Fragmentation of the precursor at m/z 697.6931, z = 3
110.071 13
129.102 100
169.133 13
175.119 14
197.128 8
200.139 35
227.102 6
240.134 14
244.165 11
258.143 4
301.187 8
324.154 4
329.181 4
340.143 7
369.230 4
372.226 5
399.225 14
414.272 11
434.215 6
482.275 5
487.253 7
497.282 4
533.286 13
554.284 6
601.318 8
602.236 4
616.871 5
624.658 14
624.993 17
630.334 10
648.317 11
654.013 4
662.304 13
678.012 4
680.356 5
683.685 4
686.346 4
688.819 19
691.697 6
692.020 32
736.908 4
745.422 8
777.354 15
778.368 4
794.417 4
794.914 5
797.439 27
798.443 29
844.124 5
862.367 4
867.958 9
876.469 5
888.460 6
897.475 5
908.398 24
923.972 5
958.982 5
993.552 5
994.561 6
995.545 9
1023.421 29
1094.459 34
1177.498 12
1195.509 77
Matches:
  MAHFDQERIPERVVHAR, high, 90%
Monoisotopic mass: 2090.0592 Da; Intensity explained: 17%; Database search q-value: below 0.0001; Organism: Akkermansia muciniphila; Observed mass: 2090.057 Da; Stretches of unproven order: F4-D5, Q6-E7, R8-E11, R12-A16
What each peak is: Imm-H (110.071) | y1 (175.119) | b3 (340.143) | y6 2+ (369.230) | b5 (602.236) | y10 2+ (616.871) | y15 3+ (630.334) | y16 3+ (654.013) | parent-H2O 3+ (691.697) | parent-NH3 3+ (692.020) | y12-NH3 2+ (736.908) | y12 2+ (745.422) | y13-NH3 2+ (794.417) | y13-NH3 2+ 13C (794.914) | y14-NH3 2+ (867.958) | y14 2+ (876.469) | b16 2+ (958.982)
Probably mixed in: AKTADMEDVMQR/2 at m/z 697.82, with b2 (200.139) | b3 (301.187) | b4 (372.226) | y3 (434.215) | b5 (487.253) | y4 (533.286) | y5 (648.317) | y6 (777.354) | b8 (862.367) | y7 (908.398) | y8 (1023.421) | y9 (1094.459) | y10 (1195.509)

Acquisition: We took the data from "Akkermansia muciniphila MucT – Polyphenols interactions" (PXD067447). The sample originates from Akkermansia muciniphila ATCC BAA-835. The sample: strain: MucT (ATCC BAA-835); material: cells; medium: basal medium; treatment: vehicle control; time: 21 h. Enzyme: trypsin. Note that the data were acquired on Orbitrap Exploris 480 with HCD fragmentation.